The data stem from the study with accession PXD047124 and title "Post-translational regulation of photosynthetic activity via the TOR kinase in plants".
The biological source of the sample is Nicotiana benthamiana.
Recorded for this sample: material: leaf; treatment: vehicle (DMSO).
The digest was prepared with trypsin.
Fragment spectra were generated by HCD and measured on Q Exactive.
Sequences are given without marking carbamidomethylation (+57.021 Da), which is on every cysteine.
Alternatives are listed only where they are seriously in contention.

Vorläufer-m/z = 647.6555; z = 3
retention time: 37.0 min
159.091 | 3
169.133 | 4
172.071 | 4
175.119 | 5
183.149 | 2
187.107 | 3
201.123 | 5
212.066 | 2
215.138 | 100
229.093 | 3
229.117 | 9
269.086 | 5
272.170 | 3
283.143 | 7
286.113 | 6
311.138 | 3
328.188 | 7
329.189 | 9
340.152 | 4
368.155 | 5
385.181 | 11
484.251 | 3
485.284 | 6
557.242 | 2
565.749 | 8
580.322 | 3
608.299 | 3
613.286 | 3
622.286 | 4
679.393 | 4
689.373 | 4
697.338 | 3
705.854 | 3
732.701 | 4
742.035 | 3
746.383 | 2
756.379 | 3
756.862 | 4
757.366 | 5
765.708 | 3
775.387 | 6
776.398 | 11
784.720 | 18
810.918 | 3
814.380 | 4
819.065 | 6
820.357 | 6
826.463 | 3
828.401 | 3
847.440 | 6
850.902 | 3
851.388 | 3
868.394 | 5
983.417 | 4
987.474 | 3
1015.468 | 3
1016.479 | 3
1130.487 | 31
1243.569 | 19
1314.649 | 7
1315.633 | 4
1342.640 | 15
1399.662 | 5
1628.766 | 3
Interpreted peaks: 215.138 y(2) +PV, 311.138 b(2) +FY, 697.338 b(5) +TRE, 868.394 b(7) +GN, 1015.468 b(8) +F, 1130.487 b(9) +D, 565.749 b(9)++, 1243.569 b(10) +L, 622.286 b(10)++, 1342.640 b(11) +V, 1399.662 b(12) +G, 757.366 b(13)++ +N, 814.380 b(14)++ +N, 756.379 y(14)-H2O++, 557.242 b(9)-NH3++, 613.286 b(10)-H2O++, 283.143 a(2), 987.474 a(8), 1314.649 a(11), 172.071 int(GN), 201.123 int(DL-CO), 229.093 int(NN), 229.117 int(DL), 286.113 int(GNN), 328.188 int(DLV), 385.181 int(VGNN), 1016.479 b(8) isotope
Interpretation: FYTREGNFDLVGNNVPV
Certainty: secure
Alternatives: none in contention
PTMs: none
Chemical formula: C88H129N23O27
Theoretical neutral mass: 1939.9428 Da
Precursor error: +0.9 ppm
Neutral mass: 1939.945 Da
Termini: one end was not made by the enzyme